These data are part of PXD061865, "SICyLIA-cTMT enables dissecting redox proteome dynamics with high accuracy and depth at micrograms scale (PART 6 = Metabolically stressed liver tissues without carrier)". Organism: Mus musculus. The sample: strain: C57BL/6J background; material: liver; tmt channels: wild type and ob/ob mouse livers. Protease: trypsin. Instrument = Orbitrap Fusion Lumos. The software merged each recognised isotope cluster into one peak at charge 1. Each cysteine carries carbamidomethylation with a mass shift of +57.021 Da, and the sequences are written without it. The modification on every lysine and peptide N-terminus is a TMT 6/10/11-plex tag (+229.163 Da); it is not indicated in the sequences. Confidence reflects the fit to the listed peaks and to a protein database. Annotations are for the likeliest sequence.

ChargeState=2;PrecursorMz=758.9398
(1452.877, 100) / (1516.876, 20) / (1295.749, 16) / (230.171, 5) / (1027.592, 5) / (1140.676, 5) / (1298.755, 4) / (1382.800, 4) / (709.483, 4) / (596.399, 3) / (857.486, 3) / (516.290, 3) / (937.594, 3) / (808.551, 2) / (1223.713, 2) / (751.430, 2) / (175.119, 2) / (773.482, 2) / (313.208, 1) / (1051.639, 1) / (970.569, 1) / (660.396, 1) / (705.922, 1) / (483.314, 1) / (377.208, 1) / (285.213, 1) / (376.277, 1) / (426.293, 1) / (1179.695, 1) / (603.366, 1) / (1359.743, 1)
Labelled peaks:
175.119: y1 +R
516.290: y4 +NQV
857.486: y7 +LVE
970.569: y8 +I
1027.592: y9 +G
1140.676: y10 +L
377.208: b1 +M(+15.99)
660.396: b4 +LGI
773.482: b5 +L
426.293: b2-CH4SO
483.314: b3-CH4SO
596.399: b4-CH4SO
709.483: b5-CH4SO
808.551: b6-CH4SO
937.594: b7-CH4SO
1051.639: b8-CH4SO
1179.695: b9-CH4SO
1516.876: prec
230.171: whole tag
Match: M(+15.99)LGILVENQVR (very likely)
Modifications: oxidation on M1 | Mass error: +0.3 ppm | Cleavages seen: 7 of 10 | Source protein: D-glutamate cyclase, mitochondrial (Dglucy, Q8BH86) | Residues: 572-582 | Protein's organism: Mus musculus | Precursor neutral mass: 1515.865 Da | Residues whose order the peaks leave open: V6-E7, N8-V10